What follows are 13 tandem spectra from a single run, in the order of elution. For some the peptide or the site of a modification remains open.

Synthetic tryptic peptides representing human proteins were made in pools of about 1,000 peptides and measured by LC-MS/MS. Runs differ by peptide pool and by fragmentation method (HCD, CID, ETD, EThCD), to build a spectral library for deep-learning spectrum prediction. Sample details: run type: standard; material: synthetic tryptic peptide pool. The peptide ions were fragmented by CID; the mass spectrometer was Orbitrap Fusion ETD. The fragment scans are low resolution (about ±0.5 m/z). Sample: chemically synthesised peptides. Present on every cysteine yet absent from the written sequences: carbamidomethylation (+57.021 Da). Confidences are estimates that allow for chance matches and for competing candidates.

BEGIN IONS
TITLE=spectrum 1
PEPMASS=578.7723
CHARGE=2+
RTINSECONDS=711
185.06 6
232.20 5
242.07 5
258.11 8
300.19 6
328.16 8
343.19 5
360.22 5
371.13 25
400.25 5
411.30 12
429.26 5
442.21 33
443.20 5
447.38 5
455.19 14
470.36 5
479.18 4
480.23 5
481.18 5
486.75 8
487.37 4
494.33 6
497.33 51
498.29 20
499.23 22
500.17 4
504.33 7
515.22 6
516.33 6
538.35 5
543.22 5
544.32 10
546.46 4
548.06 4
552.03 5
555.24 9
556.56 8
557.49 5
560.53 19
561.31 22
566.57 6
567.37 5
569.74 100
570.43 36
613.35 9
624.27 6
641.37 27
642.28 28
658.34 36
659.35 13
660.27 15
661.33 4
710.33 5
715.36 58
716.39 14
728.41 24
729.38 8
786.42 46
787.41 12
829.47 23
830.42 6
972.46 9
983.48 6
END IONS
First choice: (+26)-SAGEAGPGGSQGR
Match confidence: high, 85%
Alternative assignments: none of these (very low, 15%)
Modifications: an acetaldehyde adduct on the N-terminus
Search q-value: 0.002
Ions assigned: 232.20 -> y2; 360.22 -> y3; 447.38 -> y4; 504.33 -> y5; 561.31 -> y6; 658.34 -> y7; 715.36 -> y8; 786.42 -> y9; 972.46 -> y11; 486.75 -> y11^2+; 185.06 -> b2; 242.07 -> b3; 371.13 -> b4; 442.21 -> b5; 499.23 -> b6; 710.33 -> b9; 429.26 -> y4-18; 543.22 -> y6-18; 544.32 -> y6-17; 641.37 -> y7-17; 481.18 -> b6-18; 569.74 -> precursor-18^2+; 443.20 -> b5 13C; 500.17 -> b6 13C; 659.35 -> y7 13C; 716.39 -> y8 13C; 787.41 -> y9 13C

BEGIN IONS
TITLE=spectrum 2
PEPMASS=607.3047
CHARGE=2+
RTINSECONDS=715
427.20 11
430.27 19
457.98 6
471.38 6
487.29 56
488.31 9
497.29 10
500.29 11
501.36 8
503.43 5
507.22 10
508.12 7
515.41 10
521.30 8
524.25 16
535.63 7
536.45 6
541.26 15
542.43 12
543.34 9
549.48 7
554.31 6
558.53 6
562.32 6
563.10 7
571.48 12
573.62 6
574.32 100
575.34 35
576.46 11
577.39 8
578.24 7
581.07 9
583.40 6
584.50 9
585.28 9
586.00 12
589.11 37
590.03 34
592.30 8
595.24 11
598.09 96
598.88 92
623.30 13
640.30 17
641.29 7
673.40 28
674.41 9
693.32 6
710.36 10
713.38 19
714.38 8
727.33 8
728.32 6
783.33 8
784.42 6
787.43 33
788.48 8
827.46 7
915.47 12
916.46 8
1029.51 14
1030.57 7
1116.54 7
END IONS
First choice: PSNQNVSPSQR
Match confidence: very high, 99%
Modifications: none
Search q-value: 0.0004
Cleavage: one end was not made by the enzyme
Ions assigned: 487.29 -> y4; 574.32 -> y5; 673.40 -> y6; 787.43 -> y7; 915.47 -> y8; 1029.51 -> y9; 515.41 -> y9^2+; 1116.54 -> y10; 427.20 -> b4; 541.26 -> b5; 640.30 -> b6; 727.33 -> b7; 524.25 -> b5-17; 623.30 -> b6-17; 710.36 -> b7-17; 598.09 -> precursor-18^2+; 488.31 -> y4 13C; 575.34 -> y5 13C; 641.29 -> b6 13C; 674.41 -> y6 13C; 788.48 -> y7 13C; 916.46 -> y8 13C; 1030.57 -> y9 13C

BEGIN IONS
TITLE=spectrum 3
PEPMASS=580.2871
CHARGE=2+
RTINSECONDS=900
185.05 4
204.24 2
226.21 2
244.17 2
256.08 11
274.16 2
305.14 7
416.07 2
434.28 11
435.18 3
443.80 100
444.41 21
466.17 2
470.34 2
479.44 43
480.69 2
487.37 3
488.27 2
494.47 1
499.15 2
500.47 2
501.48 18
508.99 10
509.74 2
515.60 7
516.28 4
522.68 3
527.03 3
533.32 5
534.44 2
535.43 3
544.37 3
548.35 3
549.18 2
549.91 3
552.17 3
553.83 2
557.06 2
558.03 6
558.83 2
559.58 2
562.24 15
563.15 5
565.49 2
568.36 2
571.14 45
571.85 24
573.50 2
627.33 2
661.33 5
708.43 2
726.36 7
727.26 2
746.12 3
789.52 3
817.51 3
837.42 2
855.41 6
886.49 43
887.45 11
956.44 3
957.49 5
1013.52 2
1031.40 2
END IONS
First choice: SADPQQVETGK
Match confidence: low, 40%
Alternative assignments: SAPDQQVETGK (very low, 35%); none of these (very low, 25%)
The peaks leave doubt about the order of one residue pair.
Ions assigned (first sequence): 204.24 -> y2; 305.14 -> y3; 434.28 -> y4; 533.32 -> y5; 661.33 -> y6; 789.52 -> y7; 886.49 -> y8; 443.80 -> y8^2+; 501.48 -> y9^2+; 274.16 -> b3; 627.33 -> b6; 726.36 -> b7; 855.41 -> b8; 956.44 -> b9; 1013.52 -> b10; 516.28 -> y5-17; 256.08 -> b3-18; 708.43 -> b7-18; 837.42 -> b8-18; 571.14 -> precursor-18^2+; 435.18 -> y4 13C; 534.44 -> y5 13C; 727.26 -> b7 13C; 887.45 -> y8 13C

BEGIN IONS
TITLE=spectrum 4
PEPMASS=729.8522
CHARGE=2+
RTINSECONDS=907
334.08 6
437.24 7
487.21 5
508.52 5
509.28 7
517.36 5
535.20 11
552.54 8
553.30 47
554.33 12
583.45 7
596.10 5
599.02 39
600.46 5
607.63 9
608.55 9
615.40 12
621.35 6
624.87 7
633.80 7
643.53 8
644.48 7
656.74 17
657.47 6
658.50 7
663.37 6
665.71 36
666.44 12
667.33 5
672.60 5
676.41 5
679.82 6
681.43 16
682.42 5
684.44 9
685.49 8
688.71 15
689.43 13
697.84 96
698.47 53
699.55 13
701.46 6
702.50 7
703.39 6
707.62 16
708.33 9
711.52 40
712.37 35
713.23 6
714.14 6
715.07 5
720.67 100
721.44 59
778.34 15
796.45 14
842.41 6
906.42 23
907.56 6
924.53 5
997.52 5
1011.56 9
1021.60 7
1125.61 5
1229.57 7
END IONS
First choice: M(ox)DANSKDKPPET(-h2o)K
Match confidence: moderate, 80%
Alternative assignments: none of these (very low, 20%)
Ions assigned: 553.30 -> y5; 681.43 -> y6; 796.45 -> y7; 924.53 -> y8; 1011.56 -> y9; 1125.61 -> y10; 599.02 -> y11^2+; 334.08 -> b3; 535.20 -> b5; 778.34 -> b7; 906.42 -> b8; 1229.57 -> b11; 615.40 -> b11^2+; 656.74 -> b12^2+ or y12^2+; 720.67 -> precursor-18^2+; 554.33 -> y5 13C; 682.42 -> y6 13C

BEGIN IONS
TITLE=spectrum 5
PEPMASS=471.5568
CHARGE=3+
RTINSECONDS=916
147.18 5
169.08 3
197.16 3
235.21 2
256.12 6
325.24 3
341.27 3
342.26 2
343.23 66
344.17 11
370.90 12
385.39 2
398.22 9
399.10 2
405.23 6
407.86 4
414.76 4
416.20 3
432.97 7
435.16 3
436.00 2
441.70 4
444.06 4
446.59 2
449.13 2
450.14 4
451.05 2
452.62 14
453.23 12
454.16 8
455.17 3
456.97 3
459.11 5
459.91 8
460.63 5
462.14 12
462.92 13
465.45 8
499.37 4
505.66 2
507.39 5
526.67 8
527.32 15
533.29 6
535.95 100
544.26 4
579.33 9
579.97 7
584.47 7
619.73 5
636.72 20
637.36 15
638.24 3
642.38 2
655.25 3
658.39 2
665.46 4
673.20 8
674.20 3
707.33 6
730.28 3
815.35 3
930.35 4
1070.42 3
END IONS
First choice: (+26)-GGDCQEGPKDPVK
Match confidence: high, 85%
Alternative assignments: none of these (very low, 15%)
Modifications: an acetaldehyde adduct on the N-terminus
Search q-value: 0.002
Ions assigned: 147.18 -> y1; 343.23 -> y3; 370.90 -> y7^2+; 499.37 -> y9^2+; 579.33 -> y10^2+; 636.72 -> y11^2+; 256.12 -> b3; 416.20 -> b4; 544.26 -> b5; 673.20 -> b6; 730.28 -> b7; 1070.42 -> b10; 535.95 -> b10^2+; 584.47 -> b11^2+; 325.24 -> y3-18; 398.22 -> b4-18; 655.25 -> b6-18; 526.67 -> b10-18^2+; 399.10 -> b4-18 13C; 674.20 -> b6 13C

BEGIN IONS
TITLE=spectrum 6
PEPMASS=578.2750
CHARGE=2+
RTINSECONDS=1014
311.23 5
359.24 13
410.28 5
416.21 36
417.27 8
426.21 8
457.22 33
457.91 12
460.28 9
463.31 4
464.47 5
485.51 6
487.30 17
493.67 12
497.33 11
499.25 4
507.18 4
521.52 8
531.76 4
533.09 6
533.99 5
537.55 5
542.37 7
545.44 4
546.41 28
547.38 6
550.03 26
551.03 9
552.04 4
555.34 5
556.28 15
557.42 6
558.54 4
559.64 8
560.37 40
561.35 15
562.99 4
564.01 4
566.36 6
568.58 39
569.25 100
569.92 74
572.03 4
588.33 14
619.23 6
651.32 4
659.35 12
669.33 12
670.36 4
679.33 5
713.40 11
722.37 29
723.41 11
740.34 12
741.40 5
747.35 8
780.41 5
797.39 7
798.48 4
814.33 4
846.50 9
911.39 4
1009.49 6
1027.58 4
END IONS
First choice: EAE(-h2o)GGAATAGPSR
Match confidence: low, 45%
Alternative assignments: E(-h2o)AEGGAATAGPSR (low, 40%); none of these (very low, 15%)
Positional isomers that this scan does not fully resolve.
Ions assigned (first sequence): 359.24 -> y3; 416.21 -> y4; 487.30 -> y5; 588.33 -> y6; 659.35 -> y7; 426.21 -> b5; 497.33 -> b6; 669.33 -> b8; 740.34 -> b9; 797.39 -> b10; 713.40 -> y8-17; 1009.49 -> y12-17; 651.32 -> b8-18; 722.37 -> b9-18; 569.25 -> precursor-18^2+; 417.27 -> y4 13C; 670.36 -> b8 13C; 723.41 -> b9-18 13C; 741.40 -> b9 13C; 798.48 -> b10 13C

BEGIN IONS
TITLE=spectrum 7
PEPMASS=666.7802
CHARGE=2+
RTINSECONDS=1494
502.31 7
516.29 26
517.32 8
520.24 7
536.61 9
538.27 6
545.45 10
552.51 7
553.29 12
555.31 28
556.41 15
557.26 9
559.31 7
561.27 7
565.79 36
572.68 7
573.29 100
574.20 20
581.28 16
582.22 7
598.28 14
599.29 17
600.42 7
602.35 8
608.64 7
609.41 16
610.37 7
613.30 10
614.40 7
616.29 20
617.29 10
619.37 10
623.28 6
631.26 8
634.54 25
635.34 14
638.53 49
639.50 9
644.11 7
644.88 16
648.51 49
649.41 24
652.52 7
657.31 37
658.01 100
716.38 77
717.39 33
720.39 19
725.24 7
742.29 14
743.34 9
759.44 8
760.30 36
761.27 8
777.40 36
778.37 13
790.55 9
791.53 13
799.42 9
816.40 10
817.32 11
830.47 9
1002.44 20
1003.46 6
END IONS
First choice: DSQD(-h2o)AGGFGPEDR
Match confidence: moderate, 70%
Alternative assignments: none of these (very low, 30%)
Ions assigned: 516.29 -> y4; 573.29 -> y5; 720.39 -> y6; 777.40 -> y7; 1002.44 -> y10; 565.79 -> y11^2+; 609.41 -> y12^2+; 613.30 -> b7; 760.30 -> b8; 817.32 -> b9; 555.31 -> y5-18; 759.44 -> y7-18; 816.40 -> y8-18; 538.27 -> b6-18; 742.29 -> b8-18; 799.42 -> b9-18; 658.01 -> precursor-18^2+; 517.32 -> y4 13C; 574.20 -> y5 13C; 761.27 -> b8 13C; 778.37 -> y7 13C; 1003.46 -> y10 13C

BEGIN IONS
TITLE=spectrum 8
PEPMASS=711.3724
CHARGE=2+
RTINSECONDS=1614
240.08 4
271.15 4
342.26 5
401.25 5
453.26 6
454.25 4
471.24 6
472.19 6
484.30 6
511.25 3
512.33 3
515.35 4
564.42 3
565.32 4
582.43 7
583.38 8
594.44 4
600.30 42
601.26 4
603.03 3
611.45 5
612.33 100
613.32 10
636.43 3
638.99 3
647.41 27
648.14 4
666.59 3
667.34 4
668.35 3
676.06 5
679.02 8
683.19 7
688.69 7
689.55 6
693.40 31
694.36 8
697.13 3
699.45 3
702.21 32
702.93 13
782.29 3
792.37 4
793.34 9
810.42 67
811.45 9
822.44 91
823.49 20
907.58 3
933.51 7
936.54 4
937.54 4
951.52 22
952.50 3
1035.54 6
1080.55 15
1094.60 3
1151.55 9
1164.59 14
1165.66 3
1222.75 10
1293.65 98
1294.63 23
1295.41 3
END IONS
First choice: no peptide assigned

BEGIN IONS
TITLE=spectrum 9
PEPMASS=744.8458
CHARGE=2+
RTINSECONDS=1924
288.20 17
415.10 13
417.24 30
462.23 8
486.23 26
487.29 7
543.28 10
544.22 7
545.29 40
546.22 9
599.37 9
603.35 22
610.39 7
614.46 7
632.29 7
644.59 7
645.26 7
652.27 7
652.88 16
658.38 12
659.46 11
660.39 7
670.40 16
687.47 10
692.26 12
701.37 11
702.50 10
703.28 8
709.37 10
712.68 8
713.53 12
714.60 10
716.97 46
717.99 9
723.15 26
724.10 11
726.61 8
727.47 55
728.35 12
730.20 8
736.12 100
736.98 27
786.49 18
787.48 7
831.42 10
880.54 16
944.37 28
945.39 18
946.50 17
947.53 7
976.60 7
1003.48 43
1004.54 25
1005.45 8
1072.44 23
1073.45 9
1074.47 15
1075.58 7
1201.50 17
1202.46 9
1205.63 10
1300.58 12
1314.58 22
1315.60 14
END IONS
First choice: (+26)-SADDAGCQLQELR
Match confidence: high, 90%
Modifications: an acetaldehyde adduct on the N-terminus
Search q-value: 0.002
Ions assigned: 288.20 -> y2; 417.24 -> y3; 545.29 -> y4; 658.38 -> y5; 786.49 -> y6; 946.50 -> y7; 1003.48 -> y8; 1074.47 -> y9; 652.88 -> y11^2+; 415.10 -> b4; 486.23 -> b5; 543.28 -> b6; 831.42 -> b8; 944.37 -> b9; 1072.44 -> b10; 1201.50 -> b11; 1314.58 -> b12; 736.12 -> precursor-18^2+; 487.29 -> b5 13C; 546.22 -> y4 13C; 787.48 -> y6 13C; 945.39 -> b9 13C; 947.53 -> y7 13C; 1004.54 -> y8 13C; 1073.45 -> b10 13C; 1075.58 -> y9 13C; 1202.46 -> b11 13C; 1315.60 -> b12 13C

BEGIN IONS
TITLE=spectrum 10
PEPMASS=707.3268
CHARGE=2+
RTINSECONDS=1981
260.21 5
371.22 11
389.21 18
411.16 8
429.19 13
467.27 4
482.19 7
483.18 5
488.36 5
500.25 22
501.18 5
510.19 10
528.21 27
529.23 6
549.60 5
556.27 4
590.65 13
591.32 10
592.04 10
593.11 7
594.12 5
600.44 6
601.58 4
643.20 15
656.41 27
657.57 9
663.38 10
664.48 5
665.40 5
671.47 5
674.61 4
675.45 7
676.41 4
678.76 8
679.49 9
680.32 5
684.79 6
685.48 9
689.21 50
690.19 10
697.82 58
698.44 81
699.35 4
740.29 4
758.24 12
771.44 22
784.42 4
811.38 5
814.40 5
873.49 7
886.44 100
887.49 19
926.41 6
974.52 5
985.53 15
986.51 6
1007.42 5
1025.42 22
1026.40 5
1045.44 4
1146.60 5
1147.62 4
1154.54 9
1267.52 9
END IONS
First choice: SD(-h2o)DEVDDPAVELK
Match confidence: very low, 30%
Alternative assignments: SDD(-h2o)EVDDPAVELK (very low, 30%); S(-h2o)DDEVDDPAVELK (very low, 15%); SDDE(-h2o)VDDPAVELK (very low, 15%)
Positional isomers that this scan does not fully resolve.
Ions assigned (first sequence): 260.21 -> y2; 389.21 -> y3; 488.36 -> y4; 656.41 -> y6; 771.44 -> y7; 886.44 -> y8; 985.53 -> y9; 429.19 -> b4; 528.21 -> b5; 643.20 -> b6; 758.24 -> b7; 926.41 -> b9; 1025.42 -> b10; 1154.54 -> b11; 1267.52 -> b12; 371.22 -> y3-18; 411.16 -> b4-18; 510.19 -> b5-18; 740.29 -> b7-18; 1007.42 -> b10-18; 500.25 -> a5; 698.44 -> precursor-18^2+; 529.23 -> b5 13C; 657.57 -> y6 13C; 887.49 -> y8 13C; 986.51 -> y9 13C; 1026.40 -> b10 13C

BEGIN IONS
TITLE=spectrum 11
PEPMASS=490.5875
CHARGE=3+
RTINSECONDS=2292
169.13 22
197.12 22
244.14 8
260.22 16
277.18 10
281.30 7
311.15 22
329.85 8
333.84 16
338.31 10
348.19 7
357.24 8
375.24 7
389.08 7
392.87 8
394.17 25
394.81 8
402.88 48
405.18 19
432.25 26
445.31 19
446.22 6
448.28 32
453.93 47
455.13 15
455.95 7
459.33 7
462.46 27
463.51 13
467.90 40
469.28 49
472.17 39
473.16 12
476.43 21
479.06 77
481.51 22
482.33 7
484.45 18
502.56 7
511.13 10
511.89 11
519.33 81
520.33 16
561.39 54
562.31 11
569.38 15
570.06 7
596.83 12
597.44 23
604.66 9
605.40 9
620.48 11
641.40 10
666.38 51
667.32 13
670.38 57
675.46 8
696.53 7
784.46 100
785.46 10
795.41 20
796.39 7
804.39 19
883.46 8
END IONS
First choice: (+26)-HIGNLNEFSGDLK
Match confidence: moderate, 75%
Alternative assignments: none of these (very low, 25%)
Ions assigned: 260.22 -> y2; 375.24 -> y3; 432.25 -> y4; 519.33 -> y5; 666.38 -> y6; 333.84 -> y6^2+; 795.41 -> y7; 511.89 -> y9^2+; 277.18 -> b2; 448.28 -> b4; 561.39 -> b5; 281.30 -> b5^2+; 675.46 -> b6; 338.31 -> b6^2+; 804.39 -> b7; 402.88 -> b7^2+; 476.43 -> b8^2+; 357.24 -> y3-18; 520.33 -> y5 13C; 562.31 -> b5 13C; 667.32 -> y6 13C; 796.39 -> y7 13C

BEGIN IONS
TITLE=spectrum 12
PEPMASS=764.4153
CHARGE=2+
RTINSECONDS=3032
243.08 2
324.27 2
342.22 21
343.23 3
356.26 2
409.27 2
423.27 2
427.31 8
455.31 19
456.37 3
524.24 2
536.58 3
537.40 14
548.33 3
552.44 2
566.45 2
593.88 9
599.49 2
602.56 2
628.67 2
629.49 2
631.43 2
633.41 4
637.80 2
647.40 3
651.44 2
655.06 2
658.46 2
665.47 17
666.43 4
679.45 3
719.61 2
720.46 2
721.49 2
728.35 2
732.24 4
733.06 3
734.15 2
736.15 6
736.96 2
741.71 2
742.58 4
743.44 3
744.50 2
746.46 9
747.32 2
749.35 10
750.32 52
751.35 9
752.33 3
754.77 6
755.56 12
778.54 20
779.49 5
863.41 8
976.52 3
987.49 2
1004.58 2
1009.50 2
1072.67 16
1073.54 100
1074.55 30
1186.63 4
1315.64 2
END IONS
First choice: VLEIPLLPEN(deam)SM(ox)R
Match confidence: very high, 98%
Modifications: deamidation on N10 and oxidation on M12
Ions assigned: 409.27 -> y3; 524.24 -> y4; 750.32 -> y6; 863.41 -> y7; 976.52 -> y8; 1073.54 -> y9; 537.40 -> y9^2+; 1186.63 -> y10; 593.88 -> y10^2+; 342.22 -> b3; 455.31 -> b4; 552.44 -> b5; 665.47 -> b6; 778.54 -> b7; 1004.58 -> b9; 732.24 -> y6-18; 324.27 -> b3-18; 647.40 -> b6-18; 427.31 -> a4; 755.56 -> precursor-18^2+; 456.37 -> b4 13C; 666.43 -> b6 13C; 751.35 -> y6 13C; 779.49 -> b7 13C; 1074.55 -> y9 13C

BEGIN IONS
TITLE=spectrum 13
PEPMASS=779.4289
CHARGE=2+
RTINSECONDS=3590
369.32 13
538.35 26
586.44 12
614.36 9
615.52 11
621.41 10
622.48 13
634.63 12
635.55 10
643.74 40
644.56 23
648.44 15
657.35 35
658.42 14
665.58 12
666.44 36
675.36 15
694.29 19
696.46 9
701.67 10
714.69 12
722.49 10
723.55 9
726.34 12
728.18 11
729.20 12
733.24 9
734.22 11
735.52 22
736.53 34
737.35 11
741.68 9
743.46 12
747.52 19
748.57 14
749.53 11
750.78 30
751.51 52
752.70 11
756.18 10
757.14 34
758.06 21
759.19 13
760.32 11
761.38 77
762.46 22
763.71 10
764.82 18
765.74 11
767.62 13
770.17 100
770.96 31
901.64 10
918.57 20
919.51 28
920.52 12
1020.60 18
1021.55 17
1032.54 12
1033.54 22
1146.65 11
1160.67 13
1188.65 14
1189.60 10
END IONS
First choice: (ac)-ITAEEALLHPFFK
Match confidence: high, 85%
Alternative assignments: none of these (very low, 15%)
Modifications: acetylation on the N-terminus
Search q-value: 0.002
Ions assigned: 538.35 -> y4; 675.36 -> y5; 901.64 -> y7; 586.44 -> b5; 657.35 -> b6; 1020.60 -> b9; 770.17 -> precursor-18^2+